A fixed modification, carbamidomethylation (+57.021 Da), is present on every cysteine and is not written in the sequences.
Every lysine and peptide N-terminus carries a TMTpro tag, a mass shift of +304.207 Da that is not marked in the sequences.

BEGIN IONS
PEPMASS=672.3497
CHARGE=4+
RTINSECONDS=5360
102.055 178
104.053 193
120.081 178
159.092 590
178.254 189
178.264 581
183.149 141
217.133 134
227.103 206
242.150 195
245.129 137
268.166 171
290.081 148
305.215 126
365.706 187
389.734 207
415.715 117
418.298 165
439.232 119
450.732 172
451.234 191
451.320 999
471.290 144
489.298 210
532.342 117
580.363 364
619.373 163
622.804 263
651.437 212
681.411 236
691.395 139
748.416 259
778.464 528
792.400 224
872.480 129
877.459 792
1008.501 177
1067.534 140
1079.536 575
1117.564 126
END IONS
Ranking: {"IGGSEEMAWLQICEPTEK": "99%"}
Theoretical neutral mass: 2685.3639 Da
Explained intensity: 63%
Bonds covered: 12 of 17
Protein match: Myomesin 2 (Myom2, Q14BI5)
Order taken from the database: W9-I12, C13-E14
Peaks accounted for:
451.320,y1
580.363,y2
681.411,y3
778.464,y4
389.734,y4++
1067.534,y6
418.298,b1
532.342,b3
619.373,b4
748.416,b5
877.459,b6
1008.501,b7
1079.536,b8
227.103,int EP
242.150,int LQ
290.081,int CE
102.055,immonium E
104.053,immonium M
159.092,immonium W
305.215,tag ion

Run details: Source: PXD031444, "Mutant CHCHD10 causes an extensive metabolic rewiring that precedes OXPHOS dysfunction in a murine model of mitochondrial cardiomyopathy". The biological material was derived from Mus musculus. Conditions of this sample: material: heart. The protease here was trypsin. Note that the data were acquired on Orbitrap Fusion Lumos with HCD fragmentation.